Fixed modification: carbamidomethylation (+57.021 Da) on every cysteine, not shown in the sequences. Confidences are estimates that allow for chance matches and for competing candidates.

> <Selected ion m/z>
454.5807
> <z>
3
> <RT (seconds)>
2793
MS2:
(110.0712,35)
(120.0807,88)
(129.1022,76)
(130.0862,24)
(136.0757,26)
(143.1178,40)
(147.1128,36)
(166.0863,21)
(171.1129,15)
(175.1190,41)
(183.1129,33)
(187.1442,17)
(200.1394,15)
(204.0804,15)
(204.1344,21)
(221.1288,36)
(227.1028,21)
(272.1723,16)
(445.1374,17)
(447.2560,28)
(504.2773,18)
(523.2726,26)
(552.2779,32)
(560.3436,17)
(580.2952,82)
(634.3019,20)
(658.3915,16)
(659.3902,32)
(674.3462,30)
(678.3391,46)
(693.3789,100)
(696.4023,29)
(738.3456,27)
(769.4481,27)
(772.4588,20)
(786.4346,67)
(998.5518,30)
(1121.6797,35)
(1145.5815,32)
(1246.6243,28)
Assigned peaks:
693.3789 y6
580.2952 y5
175.1190 y1
110.0712 imm. H
552.2779 b5-H2O
523.2726 y4
272.1723 y2
200.1394 a2
Proposed sequence: QVVNEVLGHNPR
Confidence: very likely, 90%
Formula: C58H96N20O18
Monoisotopic mass: 1360.7211 Da
Share of listed intensity explained: 26%
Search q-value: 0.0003
Residues the ladder does not order: Q1-V6, H9-N10

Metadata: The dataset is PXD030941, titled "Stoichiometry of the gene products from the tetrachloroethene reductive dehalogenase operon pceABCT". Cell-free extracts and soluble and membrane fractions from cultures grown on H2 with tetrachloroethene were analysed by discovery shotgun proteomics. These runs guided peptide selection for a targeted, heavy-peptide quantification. Enzyme: trypsin. MS/MS acquired on Orbitrap Exploris 480.